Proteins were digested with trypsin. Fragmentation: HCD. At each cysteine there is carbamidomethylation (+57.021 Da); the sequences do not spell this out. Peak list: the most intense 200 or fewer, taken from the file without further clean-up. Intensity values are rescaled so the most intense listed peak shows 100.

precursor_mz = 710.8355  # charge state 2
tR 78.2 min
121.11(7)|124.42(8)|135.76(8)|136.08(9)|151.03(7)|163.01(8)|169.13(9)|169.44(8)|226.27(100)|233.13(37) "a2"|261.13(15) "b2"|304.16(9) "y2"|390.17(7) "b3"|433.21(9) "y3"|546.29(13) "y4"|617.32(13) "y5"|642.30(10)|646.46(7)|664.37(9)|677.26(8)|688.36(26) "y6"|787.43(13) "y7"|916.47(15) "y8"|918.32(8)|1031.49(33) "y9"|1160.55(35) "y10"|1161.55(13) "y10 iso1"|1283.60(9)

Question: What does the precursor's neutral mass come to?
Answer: 1419.656 Da, obtained as 2 × (m/z − 1.00728).

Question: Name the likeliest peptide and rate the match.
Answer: M[Oxidation]LEDEVAALEER - 99%

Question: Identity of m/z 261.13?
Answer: The annotation at m/z 261.13 is b2, which stands for the first 2 residues (ML), charge 1+.

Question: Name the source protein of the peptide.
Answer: Uncharacterized protein (CHLRE_18g749797v5, A0A2K3CNK3, Chlamydomonas reinhardtii), residues 962 to 973.

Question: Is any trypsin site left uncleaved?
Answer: None were missed.

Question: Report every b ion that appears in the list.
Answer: b2 and b3.